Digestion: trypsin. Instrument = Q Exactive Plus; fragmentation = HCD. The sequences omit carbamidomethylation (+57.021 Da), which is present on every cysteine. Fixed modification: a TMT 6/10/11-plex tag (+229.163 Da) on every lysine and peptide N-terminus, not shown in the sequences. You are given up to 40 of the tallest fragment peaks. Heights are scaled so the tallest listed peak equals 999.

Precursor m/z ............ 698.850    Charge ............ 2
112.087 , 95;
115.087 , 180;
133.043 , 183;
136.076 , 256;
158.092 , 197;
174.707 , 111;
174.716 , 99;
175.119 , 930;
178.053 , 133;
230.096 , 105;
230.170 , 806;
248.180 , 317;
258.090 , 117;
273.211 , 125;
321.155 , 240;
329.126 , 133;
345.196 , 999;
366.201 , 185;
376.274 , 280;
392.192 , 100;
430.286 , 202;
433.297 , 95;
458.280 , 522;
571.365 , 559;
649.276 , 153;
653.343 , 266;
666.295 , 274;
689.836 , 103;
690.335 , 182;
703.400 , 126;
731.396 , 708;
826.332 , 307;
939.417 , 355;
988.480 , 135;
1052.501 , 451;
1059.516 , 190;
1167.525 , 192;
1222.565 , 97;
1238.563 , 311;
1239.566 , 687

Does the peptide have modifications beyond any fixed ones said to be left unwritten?
No.

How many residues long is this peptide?
9 amino acid residues.

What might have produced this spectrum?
{"DIICPCAYR": 0.99}

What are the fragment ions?
112.087	imm. R-NH3
133.043	imm. C(cam)
136.076	imm. Y
158.092	y1-NH3
175.119	y1
230.096	CP-CO internal
230.170	tag ion
258.090	CP internal
321.155	y2-NH3
329.126	PCA internal
345.196	b1
392.192	y3-NH3
430.286	a2
458.280	b2
571.365	b3
649.276	y5-NH3
690.335	p-NH3++
703.400	a4
731.396	b4
826.332	y6
939.417	y7
988.480	b6
1052.501	y8
1059.516	b7